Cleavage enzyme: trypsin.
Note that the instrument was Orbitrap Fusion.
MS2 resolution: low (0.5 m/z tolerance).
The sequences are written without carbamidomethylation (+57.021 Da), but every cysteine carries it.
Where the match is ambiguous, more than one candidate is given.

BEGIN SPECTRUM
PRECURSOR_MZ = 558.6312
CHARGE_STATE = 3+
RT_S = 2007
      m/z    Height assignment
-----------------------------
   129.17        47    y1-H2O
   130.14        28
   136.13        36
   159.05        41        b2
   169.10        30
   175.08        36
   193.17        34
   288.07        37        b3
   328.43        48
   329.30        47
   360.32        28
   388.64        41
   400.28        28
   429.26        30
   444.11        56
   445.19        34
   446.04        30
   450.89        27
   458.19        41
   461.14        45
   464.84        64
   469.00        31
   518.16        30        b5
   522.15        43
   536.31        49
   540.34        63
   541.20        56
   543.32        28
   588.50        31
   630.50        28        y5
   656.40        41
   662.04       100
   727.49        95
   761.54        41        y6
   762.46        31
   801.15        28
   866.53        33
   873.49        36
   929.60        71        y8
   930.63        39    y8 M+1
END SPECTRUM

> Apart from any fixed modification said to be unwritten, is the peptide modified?
No.

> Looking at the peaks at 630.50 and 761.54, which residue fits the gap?
A gap of 131.04 fits methionine (M), residue mass 131.04.

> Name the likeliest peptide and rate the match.
TGETEKVPAMIQELK
Chance of being right: 99%

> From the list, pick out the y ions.
y5, y6 and y8.

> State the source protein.
Large ribosomal subunit protein mL101 (rPPR4) (At1g60770, O22714), residues 171 to 185 (other genes whose proteins hold it: 4).

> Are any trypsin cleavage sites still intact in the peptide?
1, C-terminal to K6.

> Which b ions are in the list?
b2, b3 and b5.